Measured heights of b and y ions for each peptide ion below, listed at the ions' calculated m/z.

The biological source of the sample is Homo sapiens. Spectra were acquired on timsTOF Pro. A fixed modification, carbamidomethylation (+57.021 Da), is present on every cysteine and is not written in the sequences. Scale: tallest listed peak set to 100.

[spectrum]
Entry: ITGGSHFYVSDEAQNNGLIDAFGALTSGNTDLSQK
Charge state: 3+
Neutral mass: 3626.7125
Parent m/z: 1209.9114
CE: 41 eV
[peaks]
432.206		47 (b8²⁺)
590.314		40 (y5)
691.362		51 (y6)
755.381		57 (y15²⁺)
805.405		62 (y7)
862.427		15 (y8)
945.935		46 (b18²⁺)
949.458		51 (y9)
962.473		43 (b9)
1002.477		48 (b19²⁺)
1049.505		15 (b10)
1050.506		51 (y10)
1059.990		51 (b20²⁺)
1068.532		69 (y21²⁺)
1095.509		54 (b21²⁺)
1163.590		20 (y11)
1164.532		41 (b11)
1169.043		100 (b22²⁺)
1232.601		75 (y24²⁺)
1234.627		7 (y12)
1290.115		25 (y25²⁺)
1291.649		20 (y13)
1364.612		24 (b13)
1438.717		47 (y14)
1624.781		32 (y16)

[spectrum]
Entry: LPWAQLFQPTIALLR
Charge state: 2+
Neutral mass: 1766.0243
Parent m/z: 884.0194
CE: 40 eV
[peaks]
397.223		61 (b3)
401.287		76 (y3)
596.319		93 (b5)
709.403		54 (b6)
783.509		100 (y7)
856.472		32 (b7)
911.567		63 (y8)
984.530		43 (b8)
1171.720		47 (y10)
1299.778		66 (y11)
1370.815		92 (y12)

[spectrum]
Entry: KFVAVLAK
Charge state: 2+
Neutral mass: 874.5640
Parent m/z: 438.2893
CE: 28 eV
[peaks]
501.340		100 (y5)
545.345		27 (b5)
600.408		49 (y6)
729.466		28 (b7)
747.476		34 (y7)

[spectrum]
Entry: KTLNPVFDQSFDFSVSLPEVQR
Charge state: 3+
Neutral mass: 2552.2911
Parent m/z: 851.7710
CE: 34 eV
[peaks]
457.277		36 (b4)
565.796		82 (b10²⁺)
628.341		29 (y5)
638.830		44 (y11²⁺)
741.425		34 (y6)
828.457		100 (y7)
927.526		40 (y8)
1012.012		31 (b18²⁺)
1014.558		41 (y9)
1213.105		36 (y21²⁺)
1510.754		27 (y13)

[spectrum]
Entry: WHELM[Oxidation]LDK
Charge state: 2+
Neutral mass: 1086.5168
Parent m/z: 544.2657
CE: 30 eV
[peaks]
324.146		52 (b2)
375.224		22 (y3)
453.188		73 (b3)
522.259		43 (y4)
566.272		38 (b4)
635.343		100 (y5)
713.308		41 (b5)
764.386		79 (y6)
901.445		27 (y7)
941.419		44 (b7)

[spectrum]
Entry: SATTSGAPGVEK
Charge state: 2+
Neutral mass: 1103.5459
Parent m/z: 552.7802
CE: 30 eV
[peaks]
260.124		87 (b3)
276.155		53 (y2)
529.298		77 (y5)
600.335		100 (y6)
657.357		58 (y7)
744.389		49 (y8)
845.436		82 (y9)
946.484		82 (y10)